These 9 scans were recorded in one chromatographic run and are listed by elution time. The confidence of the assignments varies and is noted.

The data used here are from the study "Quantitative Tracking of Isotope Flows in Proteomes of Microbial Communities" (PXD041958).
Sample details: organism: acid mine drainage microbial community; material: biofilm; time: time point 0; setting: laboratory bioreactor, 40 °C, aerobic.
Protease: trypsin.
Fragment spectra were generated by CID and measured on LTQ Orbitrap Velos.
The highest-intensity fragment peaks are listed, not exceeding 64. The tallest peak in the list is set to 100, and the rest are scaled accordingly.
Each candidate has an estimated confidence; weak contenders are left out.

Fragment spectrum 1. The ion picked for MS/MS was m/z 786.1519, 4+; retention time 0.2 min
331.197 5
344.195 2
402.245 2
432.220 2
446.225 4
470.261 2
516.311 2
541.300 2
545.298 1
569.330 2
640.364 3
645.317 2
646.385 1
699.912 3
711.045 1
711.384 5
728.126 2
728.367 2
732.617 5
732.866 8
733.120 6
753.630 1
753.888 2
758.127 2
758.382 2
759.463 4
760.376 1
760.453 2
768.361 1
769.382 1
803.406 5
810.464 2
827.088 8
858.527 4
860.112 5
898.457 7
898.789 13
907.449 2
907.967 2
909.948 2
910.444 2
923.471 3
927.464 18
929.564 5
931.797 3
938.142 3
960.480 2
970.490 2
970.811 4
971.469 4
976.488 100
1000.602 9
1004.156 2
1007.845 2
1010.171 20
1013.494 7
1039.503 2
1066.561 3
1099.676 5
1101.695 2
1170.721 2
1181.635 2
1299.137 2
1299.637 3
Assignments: -
Assignment: unidentified

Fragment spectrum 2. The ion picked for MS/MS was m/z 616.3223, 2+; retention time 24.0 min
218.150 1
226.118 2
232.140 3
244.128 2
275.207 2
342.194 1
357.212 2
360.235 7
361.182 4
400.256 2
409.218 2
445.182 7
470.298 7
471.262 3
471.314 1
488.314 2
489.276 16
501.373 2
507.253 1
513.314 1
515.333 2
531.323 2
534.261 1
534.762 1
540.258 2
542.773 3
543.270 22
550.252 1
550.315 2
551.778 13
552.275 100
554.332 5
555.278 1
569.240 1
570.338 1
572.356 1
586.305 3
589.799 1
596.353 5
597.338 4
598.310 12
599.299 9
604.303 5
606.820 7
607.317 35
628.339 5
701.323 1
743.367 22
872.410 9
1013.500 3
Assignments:
360.235: y3 +GRK
489.276: y4 +E
604.303: y5 +D
357.212: b4
513.314: b5 +R
628.339: b6 +D
743.367: b7 +D
872.410: b8 +E
543.270: b10 2+ +GR
471.262: y4-H2O
701.323: y6-H2O
534.261: b10-H2O 2+
607.317: prec-H2O 2+
226.118: internal SGV-H2O
244.128: internal SGV
534.762: b10-H2O 2+ 13C
Assignment: LSGVRDDEGRK - 0.95
Formula: C49H86N18O19
Cleavages seen: 6 of 10

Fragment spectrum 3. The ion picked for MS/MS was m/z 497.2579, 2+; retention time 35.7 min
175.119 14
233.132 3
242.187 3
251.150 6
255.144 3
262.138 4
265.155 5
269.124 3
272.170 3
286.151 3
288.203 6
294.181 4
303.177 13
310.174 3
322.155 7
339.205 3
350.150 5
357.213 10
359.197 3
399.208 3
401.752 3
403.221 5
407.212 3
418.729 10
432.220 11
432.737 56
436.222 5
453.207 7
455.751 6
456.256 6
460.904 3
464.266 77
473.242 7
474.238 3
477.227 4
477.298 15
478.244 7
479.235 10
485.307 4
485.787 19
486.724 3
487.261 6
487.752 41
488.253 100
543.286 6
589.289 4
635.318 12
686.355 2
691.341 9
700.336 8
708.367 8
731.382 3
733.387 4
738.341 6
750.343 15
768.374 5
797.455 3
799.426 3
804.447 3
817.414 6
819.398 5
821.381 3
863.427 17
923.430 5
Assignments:
175.119: y1 +R
303.177: y3 +GA
432.220: y4 +E
708.367: y6 +YL
432.737: y7 2+ +R
286.151: b2 +ER
691.341: b5 +YLE
819.398: b7 +GA
269.124: b2-NH3
488.253: prec-H2O 2+
Assignment: ERYLEGAR - 0.55

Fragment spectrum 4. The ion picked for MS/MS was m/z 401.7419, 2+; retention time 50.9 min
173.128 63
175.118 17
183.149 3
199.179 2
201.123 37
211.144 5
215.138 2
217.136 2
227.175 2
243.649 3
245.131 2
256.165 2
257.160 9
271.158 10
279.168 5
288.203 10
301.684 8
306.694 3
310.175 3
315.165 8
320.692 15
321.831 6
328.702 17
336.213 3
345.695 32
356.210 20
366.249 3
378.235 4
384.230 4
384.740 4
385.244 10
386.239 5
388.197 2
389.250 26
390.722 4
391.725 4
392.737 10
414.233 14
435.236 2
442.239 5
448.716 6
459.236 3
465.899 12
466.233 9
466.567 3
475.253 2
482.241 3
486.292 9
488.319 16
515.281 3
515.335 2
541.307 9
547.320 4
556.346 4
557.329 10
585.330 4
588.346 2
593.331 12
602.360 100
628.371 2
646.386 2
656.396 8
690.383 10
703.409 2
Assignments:
175.118: y1 +R
288.203: y2 +L
389.250: y3 +T
488.319: y4 +V
602.360: y5 +N
301.684: y5 2+
201.123: b2 +SL
315.165: b3 +N
414.233: b4 +V
515.281: b5 +T
628.371: b6 +L
585.330: y5-NH3
173.128: a2
386.239: a4
392.737: prec-H2O 2+
215.138: internal TL
Assignment: SLNVTLR - 0.65

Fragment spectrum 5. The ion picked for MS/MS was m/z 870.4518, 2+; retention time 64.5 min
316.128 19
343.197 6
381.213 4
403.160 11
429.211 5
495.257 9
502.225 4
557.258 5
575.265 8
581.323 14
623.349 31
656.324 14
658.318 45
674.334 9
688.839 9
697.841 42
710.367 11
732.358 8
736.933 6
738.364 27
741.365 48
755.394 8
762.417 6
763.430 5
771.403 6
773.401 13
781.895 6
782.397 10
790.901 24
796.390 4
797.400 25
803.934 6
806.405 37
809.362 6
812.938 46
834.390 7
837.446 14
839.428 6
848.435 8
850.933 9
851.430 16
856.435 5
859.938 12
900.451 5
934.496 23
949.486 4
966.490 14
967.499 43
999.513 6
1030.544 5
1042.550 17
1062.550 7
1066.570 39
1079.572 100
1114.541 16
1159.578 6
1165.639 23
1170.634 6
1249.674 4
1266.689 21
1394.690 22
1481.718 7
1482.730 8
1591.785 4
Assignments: -
Assignment: not identified

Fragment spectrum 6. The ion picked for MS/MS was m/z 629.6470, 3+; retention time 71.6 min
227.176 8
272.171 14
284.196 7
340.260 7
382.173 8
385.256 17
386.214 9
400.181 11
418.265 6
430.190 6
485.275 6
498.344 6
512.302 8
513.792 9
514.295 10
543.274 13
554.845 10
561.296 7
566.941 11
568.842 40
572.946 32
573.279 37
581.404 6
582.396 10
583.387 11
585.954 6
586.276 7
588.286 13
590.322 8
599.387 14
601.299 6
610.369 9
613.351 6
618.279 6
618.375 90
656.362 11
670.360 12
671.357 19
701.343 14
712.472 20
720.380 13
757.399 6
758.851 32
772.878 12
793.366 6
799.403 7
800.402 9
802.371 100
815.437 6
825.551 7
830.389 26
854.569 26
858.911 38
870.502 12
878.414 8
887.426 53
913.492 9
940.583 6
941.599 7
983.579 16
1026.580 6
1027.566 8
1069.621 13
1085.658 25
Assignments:
590.322: y4
701.343: y12 2+
758.851: y13 2+ +D
802.371: y14 2+ +S
858.911: y15 2+ +L
572.946: y15 3+
887.426: y16 2+ +G
284.196: b3 +LGL
573.279: b6 +SDS
793.366: y14-H2O 2+
878.414: y16-H2O 2+
Assignment: LGLSDSNSGVFYGKWEK - 0.90
Formula: C86H127N21O27
Cleavages seen: 7 of 16

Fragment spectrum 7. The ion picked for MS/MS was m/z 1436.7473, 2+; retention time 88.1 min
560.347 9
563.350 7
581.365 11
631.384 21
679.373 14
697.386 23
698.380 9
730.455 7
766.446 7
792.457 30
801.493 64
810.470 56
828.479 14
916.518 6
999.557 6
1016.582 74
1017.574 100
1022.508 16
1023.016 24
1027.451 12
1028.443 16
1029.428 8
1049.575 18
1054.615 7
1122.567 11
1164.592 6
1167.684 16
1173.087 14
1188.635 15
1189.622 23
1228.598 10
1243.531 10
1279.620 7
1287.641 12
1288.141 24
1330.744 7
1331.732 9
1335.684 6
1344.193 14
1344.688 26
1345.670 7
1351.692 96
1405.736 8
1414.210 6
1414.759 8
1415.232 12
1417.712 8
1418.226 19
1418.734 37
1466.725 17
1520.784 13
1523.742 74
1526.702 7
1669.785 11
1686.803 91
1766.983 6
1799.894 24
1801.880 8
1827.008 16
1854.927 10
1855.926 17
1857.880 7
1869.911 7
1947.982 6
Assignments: -
Assignment: unassigned

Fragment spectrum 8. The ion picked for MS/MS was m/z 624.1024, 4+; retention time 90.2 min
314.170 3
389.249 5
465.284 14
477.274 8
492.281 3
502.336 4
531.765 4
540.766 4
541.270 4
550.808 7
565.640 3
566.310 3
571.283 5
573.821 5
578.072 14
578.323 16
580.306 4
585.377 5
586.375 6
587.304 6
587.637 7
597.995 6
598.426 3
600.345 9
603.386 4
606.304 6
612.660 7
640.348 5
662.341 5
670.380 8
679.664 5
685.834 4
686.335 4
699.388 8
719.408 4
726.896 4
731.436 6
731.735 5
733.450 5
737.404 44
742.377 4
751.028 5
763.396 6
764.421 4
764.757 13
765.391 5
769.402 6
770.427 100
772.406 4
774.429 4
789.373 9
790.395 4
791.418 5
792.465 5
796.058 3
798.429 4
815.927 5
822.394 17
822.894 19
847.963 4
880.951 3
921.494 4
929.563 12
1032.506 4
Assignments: -
Assignment: none found

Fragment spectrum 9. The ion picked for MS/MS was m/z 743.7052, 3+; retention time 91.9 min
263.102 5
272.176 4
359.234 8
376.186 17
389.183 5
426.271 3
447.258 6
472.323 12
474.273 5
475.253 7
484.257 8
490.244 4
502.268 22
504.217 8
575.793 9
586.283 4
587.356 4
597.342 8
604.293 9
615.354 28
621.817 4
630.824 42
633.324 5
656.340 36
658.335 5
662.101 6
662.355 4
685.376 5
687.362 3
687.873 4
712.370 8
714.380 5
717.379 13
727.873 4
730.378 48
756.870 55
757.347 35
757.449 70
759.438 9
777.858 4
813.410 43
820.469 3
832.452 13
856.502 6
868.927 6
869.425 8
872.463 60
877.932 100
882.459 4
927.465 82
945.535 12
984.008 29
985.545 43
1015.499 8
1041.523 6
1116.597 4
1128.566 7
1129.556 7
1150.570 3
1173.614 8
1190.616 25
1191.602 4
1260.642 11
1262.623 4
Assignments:
756.870: y12 2+
813.410: y13 2+ +I
877.932: y14 2+ +E
927.465: y15 2+ +V
984.008: y16 2+ +I
656.340: y16 3+
1041.523: y17 2+ +D
263.102: b2 +FD
376.186: b3 +I
475.253: b4 +V
604.293: b5 +E
717.379: b6 +I
868.927: y14-H2O 2+
869.425: y14-NH3 2+
586.283: b5-H2O
447.258: a4
Assignment: FDIVEIPEEFKEEASKYR - 0.90
Formula: C102H153N23O33
Cleavages seen: 6 of 17